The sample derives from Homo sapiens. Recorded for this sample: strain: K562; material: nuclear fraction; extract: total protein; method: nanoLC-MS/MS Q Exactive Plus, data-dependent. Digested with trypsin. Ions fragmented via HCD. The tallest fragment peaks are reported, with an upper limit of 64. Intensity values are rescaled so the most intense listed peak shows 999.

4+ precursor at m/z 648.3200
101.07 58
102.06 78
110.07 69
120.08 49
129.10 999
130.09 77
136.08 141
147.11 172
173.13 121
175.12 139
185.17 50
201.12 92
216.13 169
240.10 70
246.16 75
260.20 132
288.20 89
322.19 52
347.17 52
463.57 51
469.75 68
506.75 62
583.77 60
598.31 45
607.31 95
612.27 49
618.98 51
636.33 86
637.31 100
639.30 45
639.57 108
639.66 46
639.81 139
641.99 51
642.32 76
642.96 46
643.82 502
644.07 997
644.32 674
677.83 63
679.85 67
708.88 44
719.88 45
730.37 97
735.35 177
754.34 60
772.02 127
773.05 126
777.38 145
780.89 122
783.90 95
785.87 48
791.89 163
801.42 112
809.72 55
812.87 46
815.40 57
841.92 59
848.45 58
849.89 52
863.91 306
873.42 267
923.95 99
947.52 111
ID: QQQEKEMKTTSPLEEEEREIK (90%)
Modified residues: none | Chemical formula: C107H180N30O42S | Theoretical neutral mass: 2589.2592 Da | Mass error: -3.2 ppm | Source protein: Apoptotic chromatin condensation inducer in the nucleus (ACIN1, Q9UKV3) | Taxon: Homo sapiens | Order taken from the database: Q1-K5, M7-K8, P12-E19
Annotated peaks: 147.11 y1+, 260.20 y2+, 636.33 y10++, 679.85 y11++, 730.37 y12++, 780.89 y13++, 607.31 y15+++, 642.32 b5+, 815.40 b20+++, 129.10 y1-H2O+, 130.09 y1-NH3+, 240.10 b2-NH3+, 754.34 b6-NH3+, 506.75 b8-H2O++, 101.07 a1+, 643.82 precursor-H2O++++, 644.07 precursor-NH3++++, 102.06 immonium E, 644.32 precursor-NH3++++ isotope